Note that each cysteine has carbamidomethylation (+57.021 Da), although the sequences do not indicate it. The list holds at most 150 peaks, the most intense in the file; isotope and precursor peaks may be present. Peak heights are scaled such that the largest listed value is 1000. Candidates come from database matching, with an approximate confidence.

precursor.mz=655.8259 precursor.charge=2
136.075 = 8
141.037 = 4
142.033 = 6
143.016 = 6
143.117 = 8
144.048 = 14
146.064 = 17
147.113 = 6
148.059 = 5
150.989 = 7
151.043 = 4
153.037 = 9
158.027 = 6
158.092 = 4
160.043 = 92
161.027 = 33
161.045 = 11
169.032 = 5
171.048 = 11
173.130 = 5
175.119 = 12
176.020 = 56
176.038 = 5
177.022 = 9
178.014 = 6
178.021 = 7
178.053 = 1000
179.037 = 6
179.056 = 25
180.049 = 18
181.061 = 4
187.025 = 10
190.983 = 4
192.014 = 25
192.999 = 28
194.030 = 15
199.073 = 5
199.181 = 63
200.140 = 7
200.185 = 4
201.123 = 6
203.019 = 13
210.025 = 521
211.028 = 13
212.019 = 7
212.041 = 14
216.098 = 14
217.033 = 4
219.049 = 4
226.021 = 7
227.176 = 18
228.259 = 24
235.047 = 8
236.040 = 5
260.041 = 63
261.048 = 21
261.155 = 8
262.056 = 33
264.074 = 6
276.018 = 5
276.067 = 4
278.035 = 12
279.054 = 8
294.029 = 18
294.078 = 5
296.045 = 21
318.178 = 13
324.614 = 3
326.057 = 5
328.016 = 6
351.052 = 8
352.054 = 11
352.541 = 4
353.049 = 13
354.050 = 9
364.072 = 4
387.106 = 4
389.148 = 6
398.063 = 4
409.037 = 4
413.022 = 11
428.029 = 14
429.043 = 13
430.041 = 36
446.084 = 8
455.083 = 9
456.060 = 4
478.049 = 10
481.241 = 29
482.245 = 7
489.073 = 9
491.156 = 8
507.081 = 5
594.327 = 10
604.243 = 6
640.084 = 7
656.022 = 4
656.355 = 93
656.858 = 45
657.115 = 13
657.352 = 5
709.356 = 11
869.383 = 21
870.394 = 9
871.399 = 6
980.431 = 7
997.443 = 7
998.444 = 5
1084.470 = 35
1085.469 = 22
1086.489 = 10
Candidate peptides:
* LLSQCDIYGNK (prob. 90%)
Modified residues: only the fixed ones | Molecular formula: C56H91N15O19S | Precursor error: +2.8 ppm | Intensity explained: 9% | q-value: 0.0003 | Observed mass: 1309.637 Da | Residues whose order the peaks leave open: none
Matched peaks: 199.181 a2 | 1084.470 y9 | 481.241 y4 | 1085.469 y9 iso1 | 869.383 y7 | 227.176 b2 | 318.178 y3 | 709.356 y6 | 594.327 y5 | 870.394 y7 iso1 | 136.075 immonium Y | 261.155 y2 | 482.245 y4 iso1 | 997.443 y8 | 871.399 y7 iso2 | 147.113 y1 | 998.444 y8 iso1 | 200.185 a2 iso1

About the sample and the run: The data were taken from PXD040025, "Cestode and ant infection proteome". The origin of the sample is Temnothorax nylanderi. The protease here was trypsin. Peptides were fragmented with HCD and the spectra were recorded on Q Exactive HF.